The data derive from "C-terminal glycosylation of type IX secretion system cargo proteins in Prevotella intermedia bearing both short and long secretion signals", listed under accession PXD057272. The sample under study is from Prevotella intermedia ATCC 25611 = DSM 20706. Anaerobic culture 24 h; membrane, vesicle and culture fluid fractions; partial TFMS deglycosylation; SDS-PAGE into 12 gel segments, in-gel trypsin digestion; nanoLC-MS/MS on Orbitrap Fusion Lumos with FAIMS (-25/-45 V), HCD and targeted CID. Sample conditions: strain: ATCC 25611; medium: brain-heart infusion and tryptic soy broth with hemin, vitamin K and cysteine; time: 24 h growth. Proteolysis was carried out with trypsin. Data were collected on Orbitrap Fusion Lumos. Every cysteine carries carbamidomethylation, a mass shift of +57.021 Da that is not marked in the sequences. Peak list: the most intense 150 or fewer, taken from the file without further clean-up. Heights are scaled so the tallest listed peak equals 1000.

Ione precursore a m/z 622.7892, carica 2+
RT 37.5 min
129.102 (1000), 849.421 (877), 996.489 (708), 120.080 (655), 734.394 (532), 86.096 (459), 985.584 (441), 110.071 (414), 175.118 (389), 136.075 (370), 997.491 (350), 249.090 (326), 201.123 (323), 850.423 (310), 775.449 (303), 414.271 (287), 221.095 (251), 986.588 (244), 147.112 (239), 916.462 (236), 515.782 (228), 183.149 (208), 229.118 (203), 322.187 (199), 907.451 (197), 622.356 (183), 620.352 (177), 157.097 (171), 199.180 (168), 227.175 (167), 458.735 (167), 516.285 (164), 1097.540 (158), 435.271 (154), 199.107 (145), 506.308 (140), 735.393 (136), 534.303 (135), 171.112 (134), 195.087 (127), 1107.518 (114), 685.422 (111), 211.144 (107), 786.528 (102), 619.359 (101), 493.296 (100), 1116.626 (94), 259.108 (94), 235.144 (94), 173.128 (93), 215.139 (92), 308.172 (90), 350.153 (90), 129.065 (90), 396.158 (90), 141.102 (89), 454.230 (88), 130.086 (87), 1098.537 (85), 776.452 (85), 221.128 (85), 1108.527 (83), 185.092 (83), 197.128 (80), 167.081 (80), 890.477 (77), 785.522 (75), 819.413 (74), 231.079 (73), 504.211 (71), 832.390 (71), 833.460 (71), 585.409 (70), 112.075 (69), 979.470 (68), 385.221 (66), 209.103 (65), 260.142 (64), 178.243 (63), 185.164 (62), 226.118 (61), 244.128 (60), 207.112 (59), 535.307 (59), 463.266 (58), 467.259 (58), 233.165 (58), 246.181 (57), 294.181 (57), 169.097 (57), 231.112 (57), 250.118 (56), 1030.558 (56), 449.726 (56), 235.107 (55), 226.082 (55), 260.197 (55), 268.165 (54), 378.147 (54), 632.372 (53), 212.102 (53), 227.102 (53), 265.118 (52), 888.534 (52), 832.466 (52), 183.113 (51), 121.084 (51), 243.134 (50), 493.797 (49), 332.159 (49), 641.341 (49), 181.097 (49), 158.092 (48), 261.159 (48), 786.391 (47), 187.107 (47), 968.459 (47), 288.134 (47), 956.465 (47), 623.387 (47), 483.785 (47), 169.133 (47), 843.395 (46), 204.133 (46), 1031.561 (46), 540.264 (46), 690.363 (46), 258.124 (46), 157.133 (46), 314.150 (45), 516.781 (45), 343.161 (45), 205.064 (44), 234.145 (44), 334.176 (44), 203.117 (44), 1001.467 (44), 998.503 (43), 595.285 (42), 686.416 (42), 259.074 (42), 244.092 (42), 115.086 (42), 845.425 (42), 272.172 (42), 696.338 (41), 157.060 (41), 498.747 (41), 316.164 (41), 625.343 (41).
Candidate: M[Oxidation]TFDNNALFR
Conf.: 0.99
Chemical formula: C54H81N15O17S; Mass error: -1.4 ppm; Intensity explained: 35%; Taxon: Prevotella intermedia; Observed mass: 1243.564 Da
Matched peaks: imm. L/I (86.10); imm. F (120.08); imm. F isotope (121.08); y1-NH3+ (158.09); y1+ (175.12); b2-CH4SO+ (185.09); a2+ (221.10); b2-H2O+ (231.08); b2+ (249.09); y2+ (322.19); b3-CH4SO+ (332.16); b3-H2O+ (378.15); b3+ (396.16); y3+ (435.27); y8++ (498.75); y4+ (506.31); y9-H2O++ (540.26); y5+ (620.35); y6+ (734.39); y6+ isotope (735.39); y7-NH3+ (832.39); y7+ (849.42); y7+ isotope (850.42); y8-NH3+ (979.47); y8+ (996.49); y8+ isotope (997.49); y9+ (1097.54); y9+ isotope (1098.54)
Probably mixed in: GGVPTM[Oxidation]SAIPAVK (2+), giving y1+ (147.11); y2+ (246.18); y4+ (414.27); y7+ (685.42); b11+ (998.50); y10+ (1030.56)